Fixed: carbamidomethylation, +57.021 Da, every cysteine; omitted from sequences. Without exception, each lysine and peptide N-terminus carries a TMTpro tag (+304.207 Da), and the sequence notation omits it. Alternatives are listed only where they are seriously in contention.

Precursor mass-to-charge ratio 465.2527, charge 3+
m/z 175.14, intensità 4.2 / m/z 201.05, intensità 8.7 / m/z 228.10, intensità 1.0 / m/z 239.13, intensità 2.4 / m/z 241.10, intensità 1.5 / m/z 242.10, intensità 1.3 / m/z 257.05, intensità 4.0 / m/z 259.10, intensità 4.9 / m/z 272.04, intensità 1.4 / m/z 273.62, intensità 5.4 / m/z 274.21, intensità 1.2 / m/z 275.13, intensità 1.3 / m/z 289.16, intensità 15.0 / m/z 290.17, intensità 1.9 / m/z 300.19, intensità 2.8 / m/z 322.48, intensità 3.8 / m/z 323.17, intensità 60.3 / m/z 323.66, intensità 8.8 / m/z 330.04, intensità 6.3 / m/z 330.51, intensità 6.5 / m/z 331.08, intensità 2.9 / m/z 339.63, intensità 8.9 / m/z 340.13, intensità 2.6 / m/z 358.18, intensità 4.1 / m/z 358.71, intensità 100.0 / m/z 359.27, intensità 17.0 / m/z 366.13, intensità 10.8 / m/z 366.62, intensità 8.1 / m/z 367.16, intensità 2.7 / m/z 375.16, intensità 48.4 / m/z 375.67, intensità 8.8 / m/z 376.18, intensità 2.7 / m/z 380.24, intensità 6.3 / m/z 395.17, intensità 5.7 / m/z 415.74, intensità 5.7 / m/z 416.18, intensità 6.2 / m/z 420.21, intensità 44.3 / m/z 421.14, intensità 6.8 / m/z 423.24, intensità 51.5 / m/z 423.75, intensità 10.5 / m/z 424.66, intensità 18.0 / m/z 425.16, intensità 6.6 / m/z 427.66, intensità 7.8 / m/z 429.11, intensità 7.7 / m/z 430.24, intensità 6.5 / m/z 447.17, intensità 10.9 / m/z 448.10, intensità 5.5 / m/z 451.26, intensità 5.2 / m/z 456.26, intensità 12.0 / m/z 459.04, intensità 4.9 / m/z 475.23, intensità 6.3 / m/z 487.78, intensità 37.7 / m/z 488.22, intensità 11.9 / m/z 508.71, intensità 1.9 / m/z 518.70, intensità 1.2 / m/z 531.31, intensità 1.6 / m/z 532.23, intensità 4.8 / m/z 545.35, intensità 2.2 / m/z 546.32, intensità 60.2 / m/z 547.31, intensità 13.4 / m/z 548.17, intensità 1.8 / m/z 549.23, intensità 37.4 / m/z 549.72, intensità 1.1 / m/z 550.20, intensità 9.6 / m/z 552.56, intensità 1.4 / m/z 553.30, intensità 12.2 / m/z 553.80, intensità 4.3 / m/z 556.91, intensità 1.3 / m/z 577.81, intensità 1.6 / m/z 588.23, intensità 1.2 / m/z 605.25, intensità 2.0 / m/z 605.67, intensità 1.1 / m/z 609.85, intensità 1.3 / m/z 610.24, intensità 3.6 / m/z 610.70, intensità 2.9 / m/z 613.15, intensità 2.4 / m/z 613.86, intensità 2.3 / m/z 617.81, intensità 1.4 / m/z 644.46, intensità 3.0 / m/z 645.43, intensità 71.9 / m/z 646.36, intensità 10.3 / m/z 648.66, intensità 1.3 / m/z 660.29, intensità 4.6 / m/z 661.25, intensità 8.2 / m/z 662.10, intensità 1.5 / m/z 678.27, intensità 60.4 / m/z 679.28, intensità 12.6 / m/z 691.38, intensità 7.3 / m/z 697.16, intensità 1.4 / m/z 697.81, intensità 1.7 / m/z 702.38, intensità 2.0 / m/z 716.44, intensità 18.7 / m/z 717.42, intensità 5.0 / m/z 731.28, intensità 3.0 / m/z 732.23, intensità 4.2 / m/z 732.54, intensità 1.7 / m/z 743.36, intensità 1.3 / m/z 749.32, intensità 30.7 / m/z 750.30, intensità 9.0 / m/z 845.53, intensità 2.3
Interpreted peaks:
- y1 +R, 175.14
- y2 +N, 289.16
- y3 +M, 420.21
- y4 +E, 549.23
- y5 +E, 678.27
- y5++, 339.63
- y6 +A, 749.32
- y6++, 375.16
- y7++ +V, 424.66
- b2 +AV, 475.23
- b3 +A, 546.32
- b4 +V, 645.43
- b4++, 323.17
- b5 +A, 716.44
- b5++, 358.71
- b6 +E, 845.53
- b6++, 423.24
- b7++ +E, 487.78
- b8++ +M, 553.30
- y4-NH3, 532.23
- y5-NH3, 661.25
- y6-H2O++, 366.13
- y3 isotope, 421.14
- b3 isotope, 547.31
- b4 isotope, 646.36
- y5-NH3 isotope, 662.10
- y5 isotope, 679.28
- b5 isotope, 717.42
- y6 isotope, 750.30
Peptide matches:
- AVAVAEEMNR - 99%
Mods: only the fixed ones
Elemental formula: C52[13C]7H101N15[15N]2O19S
Theoretical neutral mass: 1392.7356 Da
Explained intensity: 72%
Bonds covered: 8 of 9
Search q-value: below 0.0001
Source protein: Probable cytosol aminopeptidase (pepA, A0A291Q6F0)
Protein positions: 188-197
Precursor neutral mass: 1392.736 Da
Residues the ladder does not order: A1-V2

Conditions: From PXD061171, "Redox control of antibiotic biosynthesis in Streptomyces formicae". The biological material was derived from Streptomyces formicae. Protein digestion was performed with trypsin. Run on Orbitrap Eclipse, fragmented with CID. Fragment tolerance: 0.5 m/z.